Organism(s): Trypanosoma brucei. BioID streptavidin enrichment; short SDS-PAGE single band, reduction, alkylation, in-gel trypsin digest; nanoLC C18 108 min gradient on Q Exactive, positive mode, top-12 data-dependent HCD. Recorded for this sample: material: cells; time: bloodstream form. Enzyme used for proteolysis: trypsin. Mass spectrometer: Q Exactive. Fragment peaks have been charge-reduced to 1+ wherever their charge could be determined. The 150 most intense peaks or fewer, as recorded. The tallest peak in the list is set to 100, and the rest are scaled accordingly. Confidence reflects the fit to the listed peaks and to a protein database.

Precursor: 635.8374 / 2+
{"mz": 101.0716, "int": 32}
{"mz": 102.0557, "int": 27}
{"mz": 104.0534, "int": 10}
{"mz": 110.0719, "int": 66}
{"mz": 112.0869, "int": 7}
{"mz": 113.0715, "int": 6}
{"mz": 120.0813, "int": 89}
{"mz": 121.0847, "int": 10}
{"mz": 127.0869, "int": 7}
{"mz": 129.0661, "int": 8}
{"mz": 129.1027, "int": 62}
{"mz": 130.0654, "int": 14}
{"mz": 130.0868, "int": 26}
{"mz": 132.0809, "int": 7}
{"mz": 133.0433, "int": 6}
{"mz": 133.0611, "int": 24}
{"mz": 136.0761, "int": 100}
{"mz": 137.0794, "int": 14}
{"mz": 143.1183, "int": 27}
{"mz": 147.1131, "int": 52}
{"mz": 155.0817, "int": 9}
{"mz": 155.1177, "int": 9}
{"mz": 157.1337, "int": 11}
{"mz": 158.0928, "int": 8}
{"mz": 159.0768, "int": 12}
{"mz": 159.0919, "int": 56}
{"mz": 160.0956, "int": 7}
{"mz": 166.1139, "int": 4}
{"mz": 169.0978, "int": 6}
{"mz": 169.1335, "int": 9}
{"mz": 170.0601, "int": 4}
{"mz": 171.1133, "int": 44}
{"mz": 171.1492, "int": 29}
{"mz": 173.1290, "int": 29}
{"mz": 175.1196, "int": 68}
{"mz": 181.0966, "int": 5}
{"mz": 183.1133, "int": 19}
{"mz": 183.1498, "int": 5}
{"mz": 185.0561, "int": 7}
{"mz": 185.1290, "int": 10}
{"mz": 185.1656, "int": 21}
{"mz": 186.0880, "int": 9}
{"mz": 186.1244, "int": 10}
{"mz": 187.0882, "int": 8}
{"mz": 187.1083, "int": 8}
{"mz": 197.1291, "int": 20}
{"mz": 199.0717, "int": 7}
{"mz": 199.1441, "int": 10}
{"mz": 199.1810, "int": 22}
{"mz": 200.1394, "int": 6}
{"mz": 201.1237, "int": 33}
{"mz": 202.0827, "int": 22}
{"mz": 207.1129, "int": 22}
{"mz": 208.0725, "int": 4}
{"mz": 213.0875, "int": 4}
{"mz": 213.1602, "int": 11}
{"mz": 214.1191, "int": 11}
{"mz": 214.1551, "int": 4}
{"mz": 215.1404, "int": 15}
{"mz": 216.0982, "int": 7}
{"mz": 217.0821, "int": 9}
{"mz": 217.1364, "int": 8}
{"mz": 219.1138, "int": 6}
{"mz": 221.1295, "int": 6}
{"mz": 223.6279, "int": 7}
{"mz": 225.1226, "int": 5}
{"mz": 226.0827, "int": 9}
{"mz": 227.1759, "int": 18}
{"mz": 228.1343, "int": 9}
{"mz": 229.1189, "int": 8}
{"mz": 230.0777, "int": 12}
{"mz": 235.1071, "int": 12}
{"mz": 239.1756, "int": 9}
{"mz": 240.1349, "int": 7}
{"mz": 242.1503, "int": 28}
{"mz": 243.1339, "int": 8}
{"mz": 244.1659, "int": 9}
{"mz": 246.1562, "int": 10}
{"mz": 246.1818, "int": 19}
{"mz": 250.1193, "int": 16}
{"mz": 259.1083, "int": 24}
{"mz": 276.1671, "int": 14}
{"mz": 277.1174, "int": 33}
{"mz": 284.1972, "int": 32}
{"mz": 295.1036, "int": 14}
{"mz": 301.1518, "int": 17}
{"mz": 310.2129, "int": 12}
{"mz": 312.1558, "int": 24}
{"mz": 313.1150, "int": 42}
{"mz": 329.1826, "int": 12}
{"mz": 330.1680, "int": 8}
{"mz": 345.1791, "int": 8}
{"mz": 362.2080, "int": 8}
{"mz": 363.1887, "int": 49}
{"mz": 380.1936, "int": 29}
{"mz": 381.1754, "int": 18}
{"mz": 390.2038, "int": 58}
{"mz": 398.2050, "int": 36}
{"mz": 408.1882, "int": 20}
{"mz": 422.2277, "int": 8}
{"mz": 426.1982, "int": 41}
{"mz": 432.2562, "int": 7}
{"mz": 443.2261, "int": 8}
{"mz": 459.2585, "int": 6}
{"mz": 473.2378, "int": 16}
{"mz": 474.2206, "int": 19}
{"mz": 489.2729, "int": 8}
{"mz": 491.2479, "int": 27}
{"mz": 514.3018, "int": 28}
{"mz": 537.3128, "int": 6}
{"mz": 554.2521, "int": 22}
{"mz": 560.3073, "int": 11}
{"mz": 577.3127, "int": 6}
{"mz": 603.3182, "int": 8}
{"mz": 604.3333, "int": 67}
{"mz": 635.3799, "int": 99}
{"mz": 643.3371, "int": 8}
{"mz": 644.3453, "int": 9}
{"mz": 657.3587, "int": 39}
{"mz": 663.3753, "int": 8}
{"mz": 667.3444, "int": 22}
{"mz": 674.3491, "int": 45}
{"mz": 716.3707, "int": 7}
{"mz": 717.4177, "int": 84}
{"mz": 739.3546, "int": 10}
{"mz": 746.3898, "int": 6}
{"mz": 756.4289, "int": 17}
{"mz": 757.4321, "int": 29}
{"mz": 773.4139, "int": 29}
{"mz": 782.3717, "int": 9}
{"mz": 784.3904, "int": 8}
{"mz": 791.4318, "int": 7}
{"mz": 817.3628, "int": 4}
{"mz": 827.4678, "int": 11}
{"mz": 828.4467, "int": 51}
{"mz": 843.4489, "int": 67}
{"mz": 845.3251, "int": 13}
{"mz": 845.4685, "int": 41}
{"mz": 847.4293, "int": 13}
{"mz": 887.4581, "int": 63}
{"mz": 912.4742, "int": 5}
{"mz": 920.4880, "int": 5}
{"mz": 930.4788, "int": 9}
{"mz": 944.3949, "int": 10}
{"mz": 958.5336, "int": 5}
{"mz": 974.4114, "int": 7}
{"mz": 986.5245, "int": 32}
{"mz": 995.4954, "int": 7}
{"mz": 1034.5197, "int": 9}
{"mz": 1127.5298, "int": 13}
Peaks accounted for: y1 147.1131; y3 363.1887; y4 491.2479; y5 604.3333; y6 717.4177; y7 845.4685; b2 226.0827; b3 313.1150; b4 426.1982; b5 554.2521; b6 667.3444; y1-H2O 129.1027; y1-NH3 130.0868; y3-H2O 345.1791; y4-H2O 473.2378; y4-NH3 474.2206; y7-H2O 827.4678; y7-NH3 828.4467; y9-H2O++ 514.3018; b2-H2O 208.0725; b3-H2O 295.1036; b4-H2O 408.1882; a4 398.2050; SLQ internal 329.1826; NSLQ internal 443.2261; immonium Q 101.0716; immonium E 102.0557
Candidate sequences:
1) [Gln->pyro-Glu]-QNSLQLLQSEK (0.99)
Elemental formula: C54H91N15O20; Calculated monoisotopic mass: 1269.6565 Da; Error: +3.0 ppm; Bonds covered: 8 of 10; From protein: C2 domain-containing protein (Tb04.29M18.770, Q583I5); Position in protein: 567-577; Species: Trypanosoma brucei; Observed mass: 1269.660 Da; Residues the ladder does not order: Q1-N2, S9-E10